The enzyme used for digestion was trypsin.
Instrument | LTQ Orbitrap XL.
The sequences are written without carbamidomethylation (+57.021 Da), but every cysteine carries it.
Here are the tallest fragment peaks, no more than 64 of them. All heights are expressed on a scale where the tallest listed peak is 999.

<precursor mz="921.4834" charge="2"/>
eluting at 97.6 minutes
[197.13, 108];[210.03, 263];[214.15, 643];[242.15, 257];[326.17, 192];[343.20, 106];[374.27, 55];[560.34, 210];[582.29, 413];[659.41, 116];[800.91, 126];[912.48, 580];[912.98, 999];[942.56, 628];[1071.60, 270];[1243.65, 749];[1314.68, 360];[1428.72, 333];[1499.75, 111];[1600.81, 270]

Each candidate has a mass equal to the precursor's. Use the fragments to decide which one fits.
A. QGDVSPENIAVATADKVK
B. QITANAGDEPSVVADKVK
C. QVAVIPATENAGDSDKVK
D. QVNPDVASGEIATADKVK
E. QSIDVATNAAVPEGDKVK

B
Ion types: b and y; matched: 2 for A, 13 for B, 2 for C, 2 for D and 1 for E.

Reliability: high, 99%
What each peak is: 214.15 is a2+; 242.15 is b2+; 326.17 is b3-NH3+; 343.20 is b3+; 374.27 is y3+; 560.34 is y5+; 582.29 is b6-NH3+; 659.41 is y6+; 800.91 is y16++; 912.48 is precursor-H2O++; 912.98 is precursor-NH3++; 942.56 is y9+; 1071.60 is y10+; 1243.65 is y12+; 1314.68 is y13+; 1428.72 is y14+; 1499.75 is y15+; 1600.81 is y16+